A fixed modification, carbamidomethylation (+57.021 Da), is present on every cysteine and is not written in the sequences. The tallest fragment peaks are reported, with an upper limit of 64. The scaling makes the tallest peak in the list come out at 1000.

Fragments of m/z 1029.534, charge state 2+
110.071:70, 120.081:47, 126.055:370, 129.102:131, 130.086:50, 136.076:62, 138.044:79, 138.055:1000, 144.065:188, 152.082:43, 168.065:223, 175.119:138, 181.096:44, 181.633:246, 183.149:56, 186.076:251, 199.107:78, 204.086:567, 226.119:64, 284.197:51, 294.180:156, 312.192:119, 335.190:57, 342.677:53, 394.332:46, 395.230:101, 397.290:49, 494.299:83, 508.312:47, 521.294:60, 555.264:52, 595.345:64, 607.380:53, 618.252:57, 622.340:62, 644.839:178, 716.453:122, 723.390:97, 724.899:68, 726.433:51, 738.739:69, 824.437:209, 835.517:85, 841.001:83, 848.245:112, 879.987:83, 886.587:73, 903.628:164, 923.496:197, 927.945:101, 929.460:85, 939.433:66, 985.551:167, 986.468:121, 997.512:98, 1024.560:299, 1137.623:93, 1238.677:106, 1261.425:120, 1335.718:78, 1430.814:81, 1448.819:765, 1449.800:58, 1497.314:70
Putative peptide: LPTITVTTTSVTSK + O-linked sugar of composition HexNAc3 (+609.238 Da) (site open) - high, 90%
Measured neutral mass: 2057.053 Da
Ions assigned: y3 = 335.19, y5 = 521.29, y6 = 622.34, y7 = 723.39, y8 = 824.44, y9 = 923.50, y10 = 1024.56, y11 = 1137.62, y12 = 1238.68, y13 = 1335.72, b3 = 312.19, b7 = 726.43, y1-H2O = 129.10, y1-NH3 = 130.09, b3-H2O = 294.18, b5-H2O = 508.31, b6-H2O = 607.38, a2 = 183.15, a3 = 284.20, HexNAc fragment = 138.06, HexNAc fragment = 144.07, HexNAc-2H2O = 168.07, HexNAc-H2O = 186.08, HexNAc = 204.09, Y0 = 1448.82, PT-H2O internal = 181.10, PT internal = 199.11

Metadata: Source organism: Mus musculus. Sample conditions: material: keratinocytes; genotype: Cre-inducible TurboID-MAP3K1 transgenic. Protein digestion was performed with trypsin. Precursors were fragmented using HCD; instrument: Orbitrap Eclipse.